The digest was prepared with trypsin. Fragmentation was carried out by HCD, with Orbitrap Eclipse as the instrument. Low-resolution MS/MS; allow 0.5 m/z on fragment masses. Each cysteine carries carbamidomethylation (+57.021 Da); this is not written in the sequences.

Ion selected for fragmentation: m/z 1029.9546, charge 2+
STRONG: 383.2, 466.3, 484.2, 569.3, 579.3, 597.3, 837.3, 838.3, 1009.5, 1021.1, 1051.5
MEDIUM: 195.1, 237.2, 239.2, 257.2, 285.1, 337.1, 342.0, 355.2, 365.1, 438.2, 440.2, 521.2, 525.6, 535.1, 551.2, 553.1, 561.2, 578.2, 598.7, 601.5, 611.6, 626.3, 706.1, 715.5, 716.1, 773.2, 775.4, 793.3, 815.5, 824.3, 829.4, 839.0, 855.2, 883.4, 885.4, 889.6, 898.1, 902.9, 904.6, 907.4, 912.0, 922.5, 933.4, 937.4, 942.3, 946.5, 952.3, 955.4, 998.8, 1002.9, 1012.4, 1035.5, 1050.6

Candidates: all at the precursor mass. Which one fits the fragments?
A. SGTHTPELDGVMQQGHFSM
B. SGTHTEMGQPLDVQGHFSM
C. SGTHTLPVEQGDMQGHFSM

C, peptide SGTHTLPVEQGDMQGHFSM. Matched b and y fragment ions: 12 for A, 11 for B and 21 for C.

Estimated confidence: almost certain
Identified fragments: y2 = 237.2; a4 = 355.2; b4-H2O = 365.1; b4 = 383.2; b5-H2O = 466.3; b5 = 484.2; y4 = 521.2; y10^2 or a6 = 569.3; y5 = 578.2; b6-H2O = 579.3; b6 = 597.3; y6 = 706.1; b8-H2O = 775.4; b8 = 793.3; y7 = 837.3; y15^2 = 839.0; y16^2 = 907.4; b17^2 = 912.0; b9 = 922.5; y8 = 952.3; b18^2 = 955.4; y9 = 1009.5; prec-H2O^2 = 1021.1; b10 = 1050.6